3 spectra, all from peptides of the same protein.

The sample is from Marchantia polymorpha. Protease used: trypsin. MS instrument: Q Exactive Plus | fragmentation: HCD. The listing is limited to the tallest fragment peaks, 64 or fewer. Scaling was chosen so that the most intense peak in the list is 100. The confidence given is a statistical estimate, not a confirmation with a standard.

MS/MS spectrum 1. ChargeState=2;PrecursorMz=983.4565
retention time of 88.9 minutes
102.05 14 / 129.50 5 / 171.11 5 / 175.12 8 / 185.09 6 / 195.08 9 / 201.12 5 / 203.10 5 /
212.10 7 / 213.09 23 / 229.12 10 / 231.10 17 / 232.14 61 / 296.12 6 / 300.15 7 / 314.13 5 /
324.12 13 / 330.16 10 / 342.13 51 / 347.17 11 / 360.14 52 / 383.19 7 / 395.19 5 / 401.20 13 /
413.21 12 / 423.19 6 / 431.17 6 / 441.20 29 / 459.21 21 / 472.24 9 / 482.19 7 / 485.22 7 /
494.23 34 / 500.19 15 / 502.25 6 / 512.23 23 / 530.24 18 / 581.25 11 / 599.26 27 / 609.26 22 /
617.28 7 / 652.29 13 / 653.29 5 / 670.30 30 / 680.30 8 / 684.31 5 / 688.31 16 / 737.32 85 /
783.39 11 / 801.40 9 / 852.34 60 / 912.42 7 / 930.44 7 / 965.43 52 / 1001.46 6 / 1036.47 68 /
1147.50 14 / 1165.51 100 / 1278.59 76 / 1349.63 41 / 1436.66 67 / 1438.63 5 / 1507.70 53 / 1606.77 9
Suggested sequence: ETEVASAIEALDGADFDGR, 99%
Peak identities:
102.05 14 <a1> / 129.50 5 <unassigned> / 171.11 5 <internal-VA> / 175.12 8 <y1> / 185.09 6 <unassigned> / 195.08 9 <unassigned> / 201.12 5 <internal-EV-CO> / 203.10 5 <a2> /
212.10 7 <unassigned> / 213.09 23 <b2-H2O> / 229.12 10 <internal-EV> / 231.10 17 <b2> / 232.14 61 <y2> / 296.12 6 <unassigned> / 300.15 7 <internal-EVA> / 314.13 5 <unassigned> /
324.12 13 <unassigned> / 330.16 10 <internal-TEV> / 342.13 51 <b3-H2O> / 347.17 11 <y3> / 360.14 52 <b3> / 383.19 7 <unassigned> / 395.19 5 <unassigned> / 401.20 13 <internal-TEVA> /
413.21 12 <unassigned> / 423.19 6 <unassigned> / 431.17 6 <unassigned> / 441.20 29 <b4-H2O> / 459.21 21 <b4> / 472.24 9 <unassigned> / 482.19 7 <unassigned> / 485.22 7 <unassigned> /
494.23 34 <y4> / 500.19 15 <unassigned> / 502.25 6 <a5> / 512.23 23 <b5-H2O> / 530.24 18 <b5> / 581.25 11 <unassigned> / 599.26 27 <b6-H2O> / 609.26 22 <y5> /
617.28 7 <b6> / 652.29 13 <unassigned> / 653.29 5 <unassigned> / 670.30 30 <b7-H2O> / 680.30 8 <y6> / 684.31 5 <unassigned> / 688.31 16 <b7> / 737.32 85 <y7> /
783.39 11 <b8-H2O> / 801.40 9 <b8> / 852.34 60 <y8> / 912.42 7 <b9-H2O> / 930.44 7 <b9> / 965.43 52 <y9> / 1001.46 6 <unassigned> / 1036.47 68 <y10> /
1147.50 14 <y11-H2O> / 1165.51 100 <y11> / 1278.59 76 <y12> / 1349.63 41 <y13> / 1436.66 67 <y14> / 1438.63 5 <unassigned> / 1507.70 53 <y15> / 1606.77 9 <y16>

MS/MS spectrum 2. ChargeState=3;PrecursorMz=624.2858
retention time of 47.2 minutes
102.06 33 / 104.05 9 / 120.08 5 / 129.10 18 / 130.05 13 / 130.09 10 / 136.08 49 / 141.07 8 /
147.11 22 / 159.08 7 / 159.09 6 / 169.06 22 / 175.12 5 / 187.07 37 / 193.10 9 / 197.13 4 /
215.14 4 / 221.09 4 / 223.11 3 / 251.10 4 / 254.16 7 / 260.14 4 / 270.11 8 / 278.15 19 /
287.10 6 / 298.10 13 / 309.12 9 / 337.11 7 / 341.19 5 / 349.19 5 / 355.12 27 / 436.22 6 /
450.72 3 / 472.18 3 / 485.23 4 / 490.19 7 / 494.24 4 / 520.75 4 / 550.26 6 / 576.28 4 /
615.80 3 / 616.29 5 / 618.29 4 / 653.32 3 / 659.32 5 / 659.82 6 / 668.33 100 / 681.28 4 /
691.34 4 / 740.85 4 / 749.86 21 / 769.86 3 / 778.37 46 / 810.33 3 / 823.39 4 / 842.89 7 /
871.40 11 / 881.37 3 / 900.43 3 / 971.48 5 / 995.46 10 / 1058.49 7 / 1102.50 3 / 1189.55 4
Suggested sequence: EGEGYSPRPGGSFNSAMK, 99%
Peak identities:
102.06 33 <a1> / 104.05 9 <imm. M> / 120.08 5 <imm. F> / 129.10 18 <y1-H2O> / 130.05 13 <unassigned> / 130.09 10 <y1-NH3> / 136.08 49 <imm. Y> / 141.07 8 <unassigned> /
147.11 22 <y1> / 159.08 7 <a2> / 159.09 6 <unassigned> / 169.06 22 <b2-H2O> / 175.12 5 <unassigned> / 187.07 37 <b2> / 193.10 9 <internal-GY-CO> / 197.13 4 <unassigned> /
215.14 4 <unassigned> / 221.09 4 <internal-GY> / 223.11 3 <internal-YS-CO> / 251.10 4 <internal-YS> / 254.16 7 <internal-PR> / 260.14 4 <y2-H2O> / 270.11 8 <unassigned> / 278.15 19 <y2> /
287.10 6 <unassigned> / 298.10 13 <b3-H2O> / 309.12 9 <unassigned> / 337.11 7 <unassigned> / 341.19 5 <internal-SPR> / 349.19 5 <y3> / 355.12 27 <b4-H2O> / 436.22 6 <y4> /
450.72 3 <unassigned> / 472.18 3 <unassigned> / 485.23 4 <unassigned> / 490.19 7 <unassigned> / 494.24 4 <unassigned> / 520.75 4 <unassigned> / 550.26 6 <y5> / 576.28 4 <y11(2+)> /
615.80 3 <y12-H2O(2+)> / 616.29 5 <y12-NH3(2+)> / 618.29 4 <unassigned> / 653.32 3 <unassigned> / 659.32 5 <y13-H2O(2+)> / 659.82 6 <y13-NH3(2+)> / 668.33 100 <y13(2+)> / 681.28 4 <unassigned> /
691.34 4 <unassigned> / 740.85 4 <y14-H2O(2+)> / 749.86 21 <y14(2+)> / 769.86 3 <y15-NH3(2+)> / 778.37 46 <y15(2+)> / 810.33 3 <unassigned> / 823.39 4 <unassigned> / 842.89 7 <y16(2+)> /
871.40 11 <y17(2+)> / 881.37 3 <unassigned> / 900.43 3 <unassigned> / 971.48 5 <unassigned> / 995.46 10 <y10> / 1058.49 7 <unassigned> / 1102.50 3 <unassigned> / 1189.55 4 <unassigned>

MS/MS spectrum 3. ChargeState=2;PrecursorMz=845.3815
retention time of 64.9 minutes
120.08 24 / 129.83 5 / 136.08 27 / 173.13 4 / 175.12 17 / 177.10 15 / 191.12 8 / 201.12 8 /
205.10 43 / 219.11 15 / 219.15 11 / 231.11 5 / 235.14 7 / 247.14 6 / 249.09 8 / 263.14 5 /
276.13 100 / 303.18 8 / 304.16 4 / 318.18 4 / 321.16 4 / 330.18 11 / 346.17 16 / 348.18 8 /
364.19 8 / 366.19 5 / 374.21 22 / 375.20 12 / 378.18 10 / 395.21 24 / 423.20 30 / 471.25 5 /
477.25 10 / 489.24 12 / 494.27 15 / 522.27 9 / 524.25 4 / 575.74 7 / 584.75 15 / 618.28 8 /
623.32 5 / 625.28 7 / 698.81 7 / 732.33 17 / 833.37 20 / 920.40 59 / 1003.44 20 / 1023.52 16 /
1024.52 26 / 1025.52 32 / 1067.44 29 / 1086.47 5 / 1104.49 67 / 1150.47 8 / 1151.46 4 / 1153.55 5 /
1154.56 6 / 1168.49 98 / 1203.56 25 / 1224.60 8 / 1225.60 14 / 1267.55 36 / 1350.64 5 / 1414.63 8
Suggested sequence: GFAFVTM[Oxidation]STNEDAQR, 99%
Peak identities:
120.08 24 <imm. F> / 129.83 5 <unassigned> / 136.08 27 <unassigned> / 173.13 4 <internal-VT-CO> / 175.12 17 <y1> / 177.10 15 <a2> / 191.12 8 <internal-FA-CO> / 201.12 8 <internal-VT> /
205.10 43 <b2> / 219.11 15 <internal-FA> / 219.15 11 <internal-FV-CO> / 231.11 5 <unassigned> / 235.14 7 <unassigned> / 247.14 6 <internal-FV> / 249.09 8 <internal-TM[Oxidation]> / 263.14 5 <unassigned> /
276.13 100 <b3> / 303.18 8 <y2> / 304.16 4 <unassigned> / 318.18 4 <internal-AFV> / 321.16 4 <unassigned> / 330.18 11 <unassigned> / 346.17 16 <unassigned> / 348.18 8 <unassigned> /
364.19 8 <unassigned> / 366.19 5 <unassigned> / 374.21 22 <y3> / 375.20 12 <unassigned> / 378.18 10 <unassigned> / 395.21 24 <a4> / 423.20 30 <b4> / 471.25 5 <unassigned> /
477.25 10 <unassigned> / 489.24 12 <y4> / 494.27 15 <a5> / 522.27 9 <b5> / 524.25 4 <unassigned> / 575.74 7 <y10-H2O(2+)> / 584.75 15 <y10(2+)> / 618.28 8 <y5> /
623.32 5 <b6> / 625.28 7 <y11-H2O(2+)> / 698.81 7 <y12-H2O(2+)> / 732.33 17 <y6> / 833.37 20 <y7> / 920.40 59 <y8> / 1003.44 20 <y9-CH4SO> / 1023.52 16 <unassigned> /
1024.52 26 <unassigned> / 1025.52 32 <unassigned> / 1067.44 29 <y9> / 1086.47 5 <unassigned> / 1104.49 67 <y10-CH4SO> / 1150.47 8 <y10-H2O> / 1151.46 4 <y10-NH3> / 1153.55 5 <unassigned> /
1154.56 6 <unassigned> / 1168.49 98 <y10> / 1203.56 25 <y11-CH4SO> / 1224.60 8 <unassigned> / 1225.60 14 <unassigned> / 1267.55 36 <y11> / 1350.64 5 <unassigned> / 1414.63 8 <y12>

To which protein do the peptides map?
RRM domain-containing protein (AXG93_3102s1600, A0A176W9H5).

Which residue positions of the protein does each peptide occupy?
GFAFVTMSTNEDAQR (138-152), EGEGYSPRPGGSFNSAMK (196-213), ETEVASAIEALDGADFDGR (263-281).

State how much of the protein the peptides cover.
Coverage: 52 of 302 residues, 17%.